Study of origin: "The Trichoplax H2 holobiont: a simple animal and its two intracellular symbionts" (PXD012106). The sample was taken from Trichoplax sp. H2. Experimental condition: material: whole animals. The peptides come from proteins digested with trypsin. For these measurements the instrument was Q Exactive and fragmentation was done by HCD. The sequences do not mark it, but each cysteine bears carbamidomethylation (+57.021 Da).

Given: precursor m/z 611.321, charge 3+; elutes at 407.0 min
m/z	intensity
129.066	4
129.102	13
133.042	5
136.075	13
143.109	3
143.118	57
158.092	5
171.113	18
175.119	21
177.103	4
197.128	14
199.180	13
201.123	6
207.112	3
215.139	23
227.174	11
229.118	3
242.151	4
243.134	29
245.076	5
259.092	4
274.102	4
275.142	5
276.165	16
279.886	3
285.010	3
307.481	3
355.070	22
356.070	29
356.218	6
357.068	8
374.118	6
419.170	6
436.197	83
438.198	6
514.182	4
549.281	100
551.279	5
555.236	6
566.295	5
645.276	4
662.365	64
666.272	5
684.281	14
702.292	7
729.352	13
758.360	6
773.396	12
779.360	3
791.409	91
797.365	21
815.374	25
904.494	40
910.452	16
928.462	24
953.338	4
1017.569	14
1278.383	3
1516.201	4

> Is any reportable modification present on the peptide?
None to report.

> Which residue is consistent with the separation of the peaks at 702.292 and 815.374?
The step is 113.082; leucine or isoleucine (L/I) has residue mass 113.084 and matches it.

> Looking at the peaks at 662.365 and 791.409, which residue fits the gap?
The gap is 129.044, which matches glutamate (E), residue mass 129.043.

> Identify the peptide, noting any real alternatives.
GLGTDEEILIEILCTR (prob. 0.99)

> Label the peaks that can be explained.
* 133.042 = imm. C(cam)
* 143.118 = a2
* 158.092 = y1-NH3
* 171.113 = b2
* 175.119 = y1
* 199.180 = internal IL-CO
* 215.139 = internal EI-CO
* 227.174 = internal IL
* 243.134 = internal EI
* 245.076 = internal DE
* 259.092 = internal EE
* 274.102 = internal GTD
* 275.142 = y4²⁺
* 276.165 = y2
* 356.218 = internal EIL
* 374.118 = internal DEE
* 419.170 = y3-NH3
* 436.197 = y3
* 549.281 = y4
* 555.236 = b6-H2O
* 662.365 = y5
* 684.281 = b7-H2O
* 702.292 = b7
* 773.396 = y6-H2O
* 791.409 = y6
* 797.365 = b8-H2O
* 815.374 = b8
* 904.494 = y7
* 910.452 = b9-H2O
* 928.462 = b9
* 1017.569 = y8

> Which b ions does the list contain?
b2, b7, b8 and b9.

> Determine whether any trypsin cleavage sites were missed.
Zero missed sites.

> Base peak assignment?
The identity of the m/z 549.281 peak is y4: the last 4 residues (LCTR), charge 1+.